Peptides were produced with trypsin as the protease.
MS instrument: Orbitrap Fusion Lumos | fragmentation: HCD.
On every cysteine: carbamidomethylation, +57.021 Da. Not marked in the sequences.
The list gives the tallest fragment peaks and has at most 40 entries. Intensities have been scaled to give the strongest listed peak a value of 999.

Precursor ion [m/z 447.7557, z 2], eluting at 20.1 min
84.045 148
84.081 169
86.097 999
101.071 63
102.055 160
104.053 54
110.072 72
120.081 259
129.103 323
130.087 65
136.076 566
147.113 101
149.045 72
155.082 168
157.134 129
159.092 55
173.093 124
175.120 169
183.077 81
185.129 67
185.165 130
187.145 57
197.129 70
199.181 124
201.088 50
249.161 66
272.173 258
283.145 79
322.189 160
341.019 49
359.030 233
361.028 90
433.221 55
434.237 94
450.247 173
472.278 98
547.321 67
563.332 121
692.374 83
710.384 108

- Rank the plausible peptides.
  LAYLTGTR
Est. probability: 98%

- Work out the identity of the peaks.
  y(1) 175.120; y(4) 434.237; y(5) 547.321; y(6) 710.384; b(2) 185.129; y(6)-H2O 692.374; a(2) 157.134; Imm-L/I 86.097; Imm-Y 136.076

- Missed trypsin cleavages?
  Zero.